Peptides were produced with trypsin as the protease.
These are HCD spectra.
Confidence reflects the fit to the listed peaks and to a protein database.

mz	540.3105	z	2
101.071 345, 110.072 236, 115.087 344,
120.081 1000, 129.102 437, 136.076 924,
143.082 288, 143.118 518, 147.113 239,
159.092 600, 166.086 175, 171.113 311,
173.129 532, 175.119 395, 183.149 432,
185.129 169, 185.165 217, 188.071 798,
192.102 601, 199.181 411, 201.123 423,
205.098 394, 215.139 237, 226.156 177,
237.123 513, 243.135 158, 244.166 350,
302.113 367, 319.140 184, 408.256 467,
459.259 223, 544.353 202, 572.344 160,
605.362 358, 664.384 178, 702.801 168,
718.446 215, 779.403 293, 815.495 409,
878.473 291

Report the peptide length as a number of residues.
A total of 9 residues.

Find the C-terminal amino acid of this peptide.
Lysine [K].

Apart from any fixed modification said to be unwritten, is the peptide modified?
The answer is no.

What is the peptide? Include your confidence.
YTPLTFLPK (prob. 0.98)

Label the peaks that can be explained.
imm(F) at 120.081; imm(Y) at 136.076; a2 at 237.123; y7(2+) at 408.256; y1-18 at 129.102; y7 at 815.495; y5 at 605.362; y2 at 244.166; y1 at 147.113; int. PLTF at 459.259; y6 at 718.446; y2-18 at 226.156; int. PLTFL at 572.344